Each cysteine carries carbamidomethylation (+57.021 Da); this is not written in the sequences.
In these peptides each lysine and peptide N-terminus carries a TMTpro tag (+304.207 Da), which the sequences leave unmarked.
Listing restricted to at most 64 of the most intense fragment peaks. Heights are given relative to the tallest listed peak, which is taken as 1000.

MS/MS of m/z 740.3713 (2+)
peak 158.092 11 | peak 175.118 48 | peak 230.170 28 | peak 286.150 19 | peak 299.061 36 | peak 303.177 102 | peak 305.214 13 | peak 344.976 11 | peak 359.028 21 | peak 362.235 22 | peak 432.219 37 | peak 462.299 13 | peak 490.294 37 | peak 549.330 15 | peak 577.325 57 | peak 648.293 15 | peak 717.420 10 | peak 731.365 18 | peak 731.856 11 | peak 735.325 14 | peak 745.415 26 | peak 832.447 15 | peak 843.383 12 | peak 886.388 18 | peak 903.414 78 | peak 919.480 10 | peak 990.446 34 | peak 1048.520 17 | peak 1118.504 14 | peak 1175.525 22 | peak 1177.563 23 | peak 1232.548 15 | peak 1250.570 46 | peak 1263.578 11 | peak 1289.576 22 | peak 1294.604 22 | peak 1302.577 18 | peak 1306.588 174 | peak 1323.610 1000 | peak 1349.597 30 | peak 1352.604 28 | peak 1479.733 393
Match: GQSPASSEEQR
Estimated probability: 0.99
Modifications: only the fixed ones; Chemical formula: C53[13C]7H99N17[15N]2O24; Calculated monoisotopic mass: 1478.7286 Da; Intensity explained: 42%; Cleavages seen: 9 of 10; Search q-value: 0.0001; Source protein: DNA-directed RNA polymerase II subunit GRINL1A (Polr2m, Q6P6I6); Residues: 266-276; Protein's organism: Mus musculus
Peak assignments:
peak 158.092 11 (y1-NH3) | peak 175.118 48 (y1) | peak 230.170 28 (none) | peak 286.150 19 (y2-NH3) | peak 299.061 36 (none) | peak 303.177 102 (y2) | peak 305.214 13 (whole tag) | peak 344.976 11 (none) | peak 359.028 21 (none) | peak 362.235 22 (b1) | peak 432.219 37 (y3) | peak 462.299 13 (a2) | peak 490.294 37 (b2) | peak 549.330 15 (a3) | peak 577.325 57 (b3) | peak 648.293 15 (y5) | peak 717.420 10 (a5) | peak 731.365 18 (prec-H2O(2+)) | peak 731.856 11 (prec-NH3(2+)) | peak 735.325 14 (y6) | peak 745.415 26 (b5) | peak 832.447 15 (b6) | peak 843.383 12 (none) | peak 886.388 18 (y8-NH3) | peak 903.414 78 (y8) | peak 919.480 10 (b7) | peak 990.446 34 (y9) | peak 1048.520 17 (b8) | peak 1118.504 14 (y10) | peak 1175.525 22 (none) | peak 1177.563 23 (b9) | peak 1232.548 15 (none) | peak 1250.570 46 (none) | peak 1263.578 11 (none) | peak 1289.576 22 (none) | peak 1294.604 22 (none) | peak 1302.577 18 (none) | peak 1306.588 174 (none) | peak 1323.610 1000 (none) | peak 1349.597 30 (none) | peak 1352.604 28 (none) | peak 1479.733 393 (prec)

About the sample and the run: Species of origin: Mus musculus. Sample details: material: chondrocytes; extract: total protein (unenriched); fraction: 10. The sample was digested using trypsin. The data come from Orbitrap Fusion Lumos.